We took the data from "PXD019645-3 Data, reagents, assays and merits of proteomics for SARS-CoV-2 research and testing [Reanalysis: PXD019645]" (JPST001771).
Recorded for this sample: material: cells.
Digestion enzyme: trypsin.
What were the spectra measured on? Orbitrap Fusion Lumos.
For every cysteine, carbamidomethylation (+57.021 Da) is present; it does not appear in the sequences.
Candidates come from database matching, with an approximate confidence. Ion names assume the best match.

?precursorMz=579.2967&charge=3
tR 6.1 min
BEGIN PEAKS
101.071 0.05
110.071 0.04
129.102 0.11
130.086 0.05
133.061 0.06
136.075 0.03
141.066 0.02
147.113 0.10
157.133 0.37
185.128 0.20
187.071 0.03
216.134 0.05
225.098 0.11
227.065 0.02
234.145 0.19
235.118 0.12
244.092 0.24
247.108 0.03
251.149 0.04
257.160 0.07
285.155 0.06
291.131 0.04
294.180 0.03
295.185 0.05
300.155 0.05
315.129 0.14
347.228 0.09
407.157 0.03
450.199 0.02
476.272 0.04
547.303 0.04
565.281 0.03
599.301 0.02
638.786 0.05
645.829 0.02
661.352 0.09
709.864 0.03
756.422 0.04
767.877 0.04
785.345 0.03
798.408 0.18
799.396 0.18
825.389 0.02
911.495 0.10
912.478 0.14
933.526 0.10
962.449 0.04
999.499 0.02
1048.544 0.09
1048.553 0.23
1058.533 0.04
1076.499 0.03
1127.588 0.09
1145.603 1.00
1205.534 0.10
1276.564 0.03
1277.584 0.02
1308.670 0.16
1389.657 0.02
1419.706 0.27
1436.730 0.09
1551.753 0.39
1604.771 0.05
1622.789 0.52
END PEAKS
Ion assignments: y(1) +K at 147.113, y(2) +S at 234.145, y(3) +L at 347.228, y(4) +E at 476.272, y(5) +A at 547.303, y(6) +N at 661.352, y(7) +H at 798.408, y(8) +L at 911.495, y(9) +H at 1048.553, y(10) +P at 1145.603, y(11) +Y at 1308.670, y(12) +Q at 1436.730, y(13) +D at 1551.753, y(14) +A at 1622.789, b(2) +LA at 185.128, b(3) +D at 300.155, b(7) at 825.389, b(12) at 1389.657, y(1)-H2O at 129.102, y(1)-NH3 at 130.086, y(2)-H2O at 216.134, y(10)-H2O at 1127.588, y(11)-H2O++ at 645.829, y(12)-NH3 at 1419.706, y(12)-H2O++ at 709.864, y(14)-H2O at 1604.771, a(2) at 157.133, int. AD at 187.071, int. PH at 235.118, int. DQ at 244.092, int. HL at 251.149, int. ADQ at 315.129, int. DQY at 407.157, int. PHLHN at 599.301, Imm-Q at 101.071, Imm-H at 110.071, Imm-Y at 136.075
Peptide call: LADQYPHLHNAELSK
Probability: 0.99
Alternatives: none
Mods: none
Chemical formula: C77H118N22O24
Calculated mass: 1734.8689 Da
Explained intensity: 78%
Observed mass: 1734.868 Da
Order not fixed by the main ion series: none